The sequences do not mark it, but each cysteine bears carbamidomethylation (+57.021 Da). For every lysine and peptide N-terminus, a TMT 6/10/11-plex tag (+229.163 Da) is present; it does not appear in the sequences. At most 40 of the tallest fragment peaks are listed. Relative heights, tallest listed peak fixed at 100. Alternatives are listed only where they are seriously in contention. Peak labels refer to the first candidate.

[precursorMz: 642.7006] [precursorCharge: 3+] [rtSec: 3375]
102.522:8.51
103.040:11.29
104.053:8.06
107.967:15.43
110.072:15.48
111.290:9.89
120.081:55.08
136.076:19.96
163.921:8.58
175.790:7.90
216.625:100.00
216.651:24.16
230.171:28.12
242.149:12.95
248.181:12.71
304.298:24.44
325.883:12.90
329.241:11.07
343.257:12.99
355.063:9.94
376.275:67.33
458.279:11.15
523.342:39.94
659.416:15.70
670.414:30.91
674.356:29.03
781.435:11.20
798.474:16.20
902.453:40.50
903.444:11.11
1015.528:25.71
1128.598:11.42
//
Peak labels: immonium M at 104.053; immonium F at 120.081; intact tag at 230.171; int(LQ) at 242.149; b1 at 343.257; y1 at 376.275; b2 at 458.279; y2 at 523.342; y3 at 670.414; b4 at 674.356; y4-NH3 at 781.435; y4 at 798.474; b6 at 902.453; b7 at 1015.528; b8 at 1128.598
Candidate: LN(deam)TDPMLLQFFK, 0.99
Mods: deamidation on N2
Calculated monoisotopic mass: 1925.0738 Da
Precursor mass error: +3.2 ppm
Matched intensity: 56%
Bond coverage: 9 of 11
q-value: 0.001
Protein's organism: Rattus norvegicus

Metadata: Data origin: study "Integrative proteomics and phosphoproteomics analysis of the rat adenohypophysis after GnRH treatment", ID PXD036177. Species of origin: Rattus norvegicus. Sample conditions: material: adenohypophysis; multiplexed conditions: negative control and GnRH (gonadorelin) treated. The protein sample was treated with trypsin for digestion. Mass spectrometer Q Exactive HF, fragmentation HCD.